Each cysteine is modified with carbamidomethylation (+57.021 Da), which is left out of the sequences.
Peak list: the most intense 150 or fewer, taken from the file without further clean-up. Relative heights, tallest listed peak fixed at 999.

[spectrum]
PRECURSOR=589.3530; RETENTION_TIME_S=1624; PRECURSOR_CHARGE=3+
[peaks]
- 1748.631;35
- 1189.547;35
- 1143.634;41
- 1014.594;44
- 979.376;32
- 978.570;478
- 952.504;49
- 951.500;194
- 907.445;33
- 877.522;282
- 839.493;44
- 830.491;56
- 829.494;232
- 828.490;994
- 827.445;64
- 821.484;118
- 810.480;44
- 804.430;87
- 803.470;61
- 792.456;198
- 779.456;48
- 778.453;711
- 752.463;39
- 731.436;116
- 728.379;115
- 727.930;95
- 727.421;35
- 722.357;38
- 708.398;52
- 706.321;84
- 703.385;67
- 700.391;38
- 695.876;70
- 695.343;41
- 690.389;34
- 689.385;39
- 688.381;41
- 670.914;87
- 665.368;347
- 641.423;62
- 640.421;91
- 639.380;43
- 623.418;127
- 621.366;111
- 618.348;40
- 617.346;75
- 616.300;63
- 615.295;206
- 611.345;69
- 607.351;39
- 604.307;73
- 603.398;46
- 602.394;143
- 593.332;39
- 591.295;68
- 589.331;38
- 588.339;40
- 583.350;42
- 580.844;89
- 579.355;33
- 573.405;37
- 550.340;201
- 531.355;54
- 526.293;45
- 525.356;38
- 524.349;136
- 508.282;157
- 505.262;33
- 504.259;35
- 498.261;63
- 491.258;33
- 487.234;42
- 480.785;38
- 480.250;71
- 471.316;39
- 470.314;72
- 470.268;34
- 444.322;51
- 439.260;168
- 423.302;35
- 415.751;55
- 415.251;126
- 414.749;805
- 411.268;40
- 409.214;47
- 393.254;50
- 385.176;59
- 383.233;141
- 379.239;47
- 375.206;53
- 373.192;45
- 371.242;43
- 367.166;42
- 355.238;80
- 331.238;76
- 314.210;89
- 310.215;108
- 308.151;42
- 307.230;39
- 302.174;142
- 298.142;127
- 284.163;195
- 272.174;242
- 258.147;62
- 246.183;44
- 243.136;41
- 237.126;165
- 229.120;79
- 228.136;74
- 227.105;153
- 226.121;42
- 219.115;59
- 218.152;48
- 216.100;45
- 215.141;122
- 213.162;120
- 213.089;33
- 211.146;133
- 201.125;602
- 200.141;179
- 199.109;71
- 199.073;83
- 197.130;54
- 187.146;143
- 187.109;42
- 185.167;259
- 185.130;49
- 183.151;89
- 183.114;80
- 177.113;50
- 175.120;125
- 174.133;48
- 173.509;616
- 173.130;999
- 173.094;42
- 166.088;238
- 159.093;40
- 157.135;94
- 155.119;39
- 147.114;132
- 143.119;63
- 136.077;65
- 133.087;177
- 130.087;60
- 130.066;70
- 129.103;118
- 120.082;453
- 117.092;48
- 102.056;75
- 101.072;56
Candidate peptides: {"TVLPLVESVPEASILAK": "secure"}
Calculated monoisotopic mass: 1765.0237 Da
Precursor mass error: +7.6 ppm
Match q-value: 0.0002
Protein: Sulfite reductase [NADPH] flavoprotein component (MET10, P39692)
Precursor neutral mass: 1765.037 Da
Explained peaks: 173.130 [a2]; 828.490 [y8]; 414.749 [y8^2]; 201.125 [b2]; 829.494 [y8 iso1]; 284.163 [internal-SVP]; 200.141 [y2-H2O]; 439.260 [internal-PLVE]; 602.394 [y6]; 524.349 [b5]; 147.114 [y1]; 623.418 [b6]; 298.142 [internal-PEA]; 415.251 [y8^2 iso1]; 821.484 [b8-H2O]; 129.103 [y1-H2O]; 731.436 [y7]; 310.215 [internal-VLP]; 314.210 [b3]; 183.114 [b2-H2O]; 331.238 [y3]; 102.056 [imm. E]; 611.345 [internal-PEASIL]; 498.261 [internal-PEASI]; 130.087 [y1-NH3]; 385.176 [internal-PEAS]; 830.491 [y8 iso2]; 415.751 [y8^2 iso2]; 531.355 [y5]; 444.322 [y4]; 393.254 [b4-H2O]; 174.133 [a2 iso1]; 218.152 [y2]; 603.398 [y6 iso1]; 526.293 [internal-PLVES]; 1014.594 [y10]; 810.480 [y8-H2O]; 839.493 [b8]; 583.350 [precursor-H2O^3]; 1143.634 [y11]; 411.268 [b4]; 752.463 [b7]; 525.356 [b5 iso1]; 423.302 [internal-VLPL]

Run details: Biological source: Saccharomyces cerevisiae. Sample details: method: nano C18 LC, Orbitrap Fusion DDA, label-free. The proteins underwent trypsin digestion. Dissociation method: HCD.